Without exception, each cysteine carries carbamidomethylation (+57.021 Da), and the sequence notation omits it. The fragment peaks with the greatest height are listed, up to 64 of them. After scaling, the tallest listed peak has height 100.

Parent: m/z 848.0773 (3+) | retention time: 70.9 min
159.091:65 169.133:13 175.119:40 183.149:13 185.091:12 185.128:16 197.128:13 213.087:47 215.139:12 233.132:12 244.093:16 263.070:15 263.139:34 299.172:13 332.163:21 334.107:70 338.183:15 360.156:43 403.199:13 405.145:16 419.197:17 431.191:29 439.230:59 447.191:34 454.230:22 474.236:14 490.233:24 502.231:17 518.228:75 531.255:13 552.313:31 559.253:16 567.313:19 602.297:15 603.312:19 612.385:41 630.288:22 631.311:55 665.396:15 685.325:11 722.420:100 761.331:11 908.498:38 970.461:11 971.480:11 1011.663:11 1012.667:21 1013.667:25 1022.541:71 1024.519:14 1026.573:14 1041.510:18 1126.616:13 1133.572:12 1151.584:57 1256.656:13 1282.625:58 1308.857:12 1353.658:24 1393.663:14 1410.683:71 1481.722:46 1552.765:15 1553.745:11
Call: ADM[Oxidation]IAIPDFAAGAMENWGLITYR 0.99
Molecular formula: C114H172N28O34S2; Calculated mass: 2541.2032 Da; Bond coverage: 18 of 22; Observed mass: 2541.210 Da
Annotated peaks:
159.091 65 Imm-W
169.133 13 none
175.119 40 y1
183.149 13 none
185.091 12 internal-PD-CO
185.128 16 internal-IA
197.128 13 internal-IT-H2O
213.087 47 internal-PD
215.139 12 internal-IT
233.132 12 none
244.093 16 internal-EN
263.070 15 internal-DM[Oxidation]
263.139 34 none
299.172 13 none
332.163 21 internal-M[Oxidation]IA
334.107 70 b3
338.183 15 y2
360.156 43 internal-PDF
403.199 13 none
405.145 16 none
419.197 17 a4
431.191 29 internal-PDFA
439.230 59 y3
447.191 34 b4
454.230 22 b5-CH4SO
474.236 14 none
490.233 24 a5
502.231 17 internal-PDFAA
518.228 75 b5
531.255 13 none
552.313 31 y4
559.253 16 internal-PDFAAG
567.313 19 b6-CH4SO
602.297 15 none
603.312 19 a6
612.385 41 none
630.288 22 none
631.311 55 b6
665.396 15 y5
685.325 11 none
722.420 100 y6
761.331 11 none
908.498 38 y7
970.461 11 none
971.480 11 none
1011.663 11 none
1012.667 21 none
1013.667 25 none
1022.541 71 y8
1024.519 14 none
1026.573 14 none
1041.510 18 none
1126.616 13 none
1133.572 12 y9-H2O
1151.584 57 y9
1256.656 13 none
1282.625 58 y10
1308.857 12 none
1353.658 24 y11
1393.663 14 y12-NH3
1410.683 71 y12
1481.722 46 y13
1552.765 15 y14
1553.745 11 none

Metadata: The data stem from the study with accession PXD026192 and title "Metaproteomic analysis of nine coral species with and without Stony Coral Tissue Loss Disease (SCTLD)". Sample conditions: organism: Meandrina meandrites; material: coral nubbin (tissue with skeleton). Digestion protease: trypsin. MS instrument: Orbitrap Fusion Lumos.